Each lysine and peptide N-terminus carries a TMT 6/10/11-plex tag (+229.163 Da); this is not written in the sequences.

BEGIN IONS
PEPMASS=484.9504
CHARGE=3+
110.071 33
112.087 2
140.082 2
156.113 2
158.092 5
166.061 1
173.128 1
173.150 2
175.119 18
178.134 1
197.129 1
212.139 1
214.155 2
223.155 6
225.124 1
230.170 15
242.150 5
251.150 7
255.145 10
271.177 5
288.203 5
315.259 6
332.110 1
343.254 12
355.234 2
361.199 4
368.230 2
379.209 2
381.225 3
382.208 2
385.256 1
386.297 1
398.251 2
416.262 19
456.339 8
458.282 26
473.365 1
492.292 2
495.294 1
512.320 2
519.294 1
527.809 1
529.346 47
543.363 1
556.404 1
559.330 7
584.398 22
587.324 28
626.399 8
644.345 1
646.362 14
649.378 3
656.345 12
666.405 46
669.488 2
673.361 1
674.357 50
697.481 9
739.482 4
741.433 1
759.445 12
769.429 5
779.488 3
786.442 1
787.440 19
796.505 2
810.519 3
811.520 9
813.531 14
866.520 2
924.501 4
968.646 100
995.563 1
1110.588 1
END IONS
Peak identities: 175.119 -> y1 +R | 288.203 -> y2 +L | 416.262 -> y3 +Q | 529.346 -> y4 +L | 666.405 -> y5 +H | 779.488 -> y6 +I | 866.520 -> y7 +S | 995.563 -> y8 +E | 1110.588 -> y9 +D | 343.254 -> b1 +I | 458.282 -> b2 +D | 587.324 -> b3 +E | 674.357 -> b4 +S | 787.440 -> b5 +I | 924.501 -> b6 +H | 519.294 -> b7^2 +L | 158.092 -> y1-NH3 | 271.177 -> y2-NH3 | 398.251 -> y3-H2O | 512.320 -> y4-NH3 | 649.378 -> y5-NH3 | 656.345 -> b4-H2O | 769.429 -> b5-H2O | 315.259 -> a1 | 559.330 -> a3 | 646.362 -> a4 | 759.445 -> a5 | 214.155 -> internal LQ-CO | 223.155 -> internal IH-CO | 242.150 -> internal LQ | 251.150 -> internal IH | 332.110 -> internal DES | 355.234 -> internal LQL | 379.209 -> internal HLQ | 492.292 -> internal IHLQ | 110.071 -> imm. H | 112.087 -> imm. R-NH3 | 230.170 -> intact tag
Putative IDs: {"IDESIHLQLR": "firm"}
Formula: C61[13C]4H110N17[15N]O19
Calculated mass: 1451.8299 Da
Precursor error: -0.4 ppm
Matched intensity: 65%
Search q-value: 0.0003
Neutral mass: 1451.829 Da

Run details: Source species: Canis lupus familiaris. Sample details: strain: MDCK-II. Protease used: trypsin. Measured on Orbitrap Fusion Lumos.